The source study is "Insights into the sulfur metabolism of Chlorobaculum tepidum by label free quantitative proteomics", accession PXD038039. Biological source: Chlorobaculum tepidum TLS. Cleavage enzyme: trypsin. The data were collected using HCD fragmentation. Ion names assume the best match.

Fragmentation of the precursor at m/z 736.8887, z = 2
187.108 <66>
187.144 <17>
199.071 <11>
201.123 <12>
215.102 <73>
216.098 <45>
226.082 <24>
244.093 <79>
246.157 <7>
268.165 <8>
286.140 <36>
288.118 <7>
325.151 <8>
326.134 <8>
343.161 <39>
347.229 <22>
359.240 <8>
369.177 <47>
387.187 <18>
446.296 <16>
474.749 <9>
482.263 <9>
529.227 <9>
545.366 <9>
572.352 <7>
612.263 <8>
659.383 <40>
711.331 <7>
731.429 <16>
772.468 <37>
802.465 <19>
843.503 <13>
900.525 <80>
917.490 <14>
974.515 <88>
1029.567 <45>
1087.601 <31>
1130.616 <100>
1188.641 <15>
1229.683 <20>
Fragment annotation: 246.157 y2, 359.240 y3, 572.352 y5, 659.383 y6, 772.468 y7, 843.503 y8, 900.525 y9, 1029.567 y10, 1130.616 y11, 1229.683 y12, 244.093 b2, 343.161 b3, 226.082 b2-H2O, 325.151 b3-H2O, 326.134 b3-NH3, 612.263 b6-H2O, 216.098 a2, 201.123 VT internal, 288.118 TEG internal
Top hit: NEVTEGAISNVLAR
Est. probability: 0.99
Modifications: none
Calculated monoisotopic mass: 1471.7631 Da
Share of listed intensity explained: 52%
Bond coverage: 10 of 13
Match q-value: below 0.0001
Species: Chlorobaculum tepidum
Observed mass: 1471.763 Da
Stretches of unproven order: N1-E2, N10-V11, A13-R14
Likely co-fragmented peptide: DVATLGDAGEVVTVK (2+, m/z 737.39): 215.102 b2, 286.140 b3, 347.229 y3, 387.187 b4, 446.296 y4, 545.366 y5, 731.429 y7, 802.465 y8, 917.490 y9, 974.515 y10, 1087.601 y11, 1188.641 y12